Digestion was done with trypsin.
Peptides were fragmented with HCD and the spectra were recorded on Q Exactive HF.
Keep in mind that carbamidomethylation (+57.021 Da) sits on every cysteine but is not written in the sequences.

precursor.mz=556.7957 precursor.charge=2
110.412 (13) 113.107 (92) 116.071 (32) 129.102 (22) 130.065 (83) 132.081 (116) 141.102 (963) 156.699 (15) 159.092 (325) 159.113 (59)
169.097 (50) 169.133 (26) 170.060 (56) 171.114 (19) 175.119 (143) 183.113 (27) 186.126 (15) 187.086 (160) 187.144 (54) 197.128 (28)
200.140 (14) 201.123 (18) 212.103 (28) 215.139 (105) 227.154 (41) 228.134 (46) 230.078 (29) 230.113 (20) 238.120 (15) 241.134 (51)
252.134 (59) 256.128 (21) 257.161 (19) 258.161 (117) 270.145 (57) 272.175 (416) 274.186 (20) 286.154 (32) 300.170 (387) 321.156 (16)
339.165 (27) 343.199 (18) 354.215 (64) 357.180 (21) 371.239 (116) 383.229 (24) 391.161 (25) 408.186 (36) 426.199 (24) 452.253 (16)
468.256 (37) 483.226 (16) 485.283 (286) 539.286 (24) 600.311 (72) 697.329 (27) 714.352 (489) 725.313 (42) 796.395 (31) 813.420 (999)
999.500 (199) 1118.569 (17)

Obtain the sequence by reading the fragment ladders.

The precursor at m/z 556.7957, charge 2+, has a neutral mass of 1111.577 Da.

We read the y series from the C-terminus, starting from water plus a proton (19.018):
y1 175.119: +156.101 = R
y2 274.186: +99.067 = V
y3 371.239: +97.053 = P
y4 485.283: +114.044 = N
y5 600.311: +115.028 = D
y6 714.352: +114.041 = N
y7 813.420: +99.068 = V
y8 999.500: +186.080 = W
MH+ minus the last y ion: 113.08 = L/I

The assignment is IWVNDNPVR, and calculation gives its mass as 1111.577 Da. The mass differences alone cannot distinguish L from I.

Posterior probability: 0.99
Fragment assignments: 175.12 y1; 274.19 y2; 371.24 y3; 485.28 y4; 600.31 y5; 714.35 y6; 813.42 y7; 999.50 y8; 300.17 b2; 257.16 y2-NH3; 354.22 y3-NH3; 468.26 y4-NH3; 697.33 y6-NH3; 796.40 y7-NH3; 272.18 a2; 169.13 internal PV-CO; 197.13 internal PV; 212.10 internal NP; 230.08 internal ND; 258.16 internal WV-CO; 286.15 internal WV; 426.20 internal DNPV; 159.09 Imm-W